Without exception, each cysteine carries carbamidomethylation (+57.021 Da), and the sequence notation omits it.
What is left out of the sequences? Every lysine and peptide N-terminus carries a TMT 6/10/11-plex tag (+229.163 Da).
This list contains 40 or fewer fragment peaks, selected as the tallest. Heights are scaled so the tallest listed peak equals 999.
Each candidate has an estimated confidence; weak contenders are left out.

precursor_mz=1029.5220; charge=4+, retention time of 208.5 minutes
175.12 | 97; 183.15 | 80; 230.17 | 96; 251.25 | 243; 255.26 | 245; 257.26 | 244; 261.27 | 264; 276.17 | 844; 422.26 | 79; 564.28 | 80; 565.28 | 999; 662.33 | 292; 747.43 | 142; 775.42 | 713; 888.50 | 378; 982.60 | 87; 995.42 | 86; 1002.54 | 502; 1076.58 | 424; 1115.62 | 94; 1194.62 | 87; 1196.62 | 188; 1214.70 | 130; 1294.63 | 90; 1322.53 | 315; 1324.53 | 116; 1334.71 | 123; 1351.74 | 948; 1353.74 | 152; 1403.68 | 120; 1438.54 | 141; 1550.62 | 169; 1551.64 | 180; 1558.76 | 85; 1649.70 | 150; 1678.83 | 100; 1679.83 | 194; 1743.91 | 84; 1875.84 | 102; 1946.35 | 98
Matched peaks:
| m/z | ion |
|---|---|
| 175.12 | y1 |
| 230.17 | cleaved tag |
| 276.17 | y2 |
| 422.26 | a2 |
| 565.28 | b3 |
| 662.33 | b4 |
| 747.43 | a5 |
| 775.42 | b5 |
| 888.50 | b6 |
| 1002.54 | b7 |
| 1115.62 | b8 |
| 1214.70 | b9 |
| 1334.71 | y9-NH3 |
| 1351.74 | y9 |
Ranking:
1. GYDPLLNLVLDGCTEYLRDPDDPYKLTEDTR [0.90]
Modified residues: only the fixed ones
Chemical formula: C176[13C]8H286N42[15N]2O60S
Theoretical neutral mass: 4114.0611 Da
Error: -0.5 ppm
Backbone bonds with an ion: 10 of 30
From protein: U6 snRNA-associated Sm-like protein LSm7 (MGAL_10B029769, A0A8B6HPS3)
Residues: 82-112
Species: Mytilus galloprovincialis
Neutral mass: 4114.059 Da

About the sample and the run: The sample derives from Mytilus galloprovincialis. Enzymatic digestion was performed using trypsin. The data come from LTQ Orbitrap Elite.